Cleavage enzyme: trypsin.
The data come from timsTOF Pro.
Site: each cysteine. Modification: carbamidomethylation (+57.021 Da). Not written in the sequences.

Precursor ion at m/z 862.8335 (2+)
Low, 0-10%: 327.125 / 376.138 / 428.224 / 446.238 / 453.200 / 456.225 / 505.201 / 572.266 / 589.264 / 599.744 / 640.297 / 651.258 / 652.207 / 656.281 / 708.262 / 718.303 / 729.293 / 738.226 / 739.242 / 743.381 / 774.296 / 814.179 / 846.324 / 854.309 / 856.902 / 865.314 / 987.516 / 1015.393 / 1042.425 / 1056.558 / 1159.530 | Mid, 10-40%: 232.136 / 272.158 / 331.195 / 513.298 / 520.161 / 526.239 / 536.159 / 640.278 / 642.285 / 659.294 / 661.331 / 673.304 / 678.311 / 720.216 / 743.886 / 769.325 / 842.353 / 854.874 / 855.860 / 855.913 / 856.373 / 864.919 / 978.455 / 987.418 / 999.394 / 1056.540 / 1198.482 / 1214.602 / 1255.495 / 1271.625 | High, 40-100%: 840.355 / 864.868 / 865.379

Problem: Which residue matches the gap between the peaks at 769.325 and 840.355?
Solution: Peak-to-peak difference 71.030; matches alanine (A), residue mass 71.037.

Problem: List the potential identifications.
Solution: AMDSDW[Dioxidation]FAENYMGR [probable]

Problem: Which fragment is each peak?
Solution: y2 232.136, b5 520.161, y4 526.239, y5 640.278, b6-H2O 720.216, b6 738.226, y6 769.325, y7 840.355, precursor-NH3++ 854.309, y8 987.418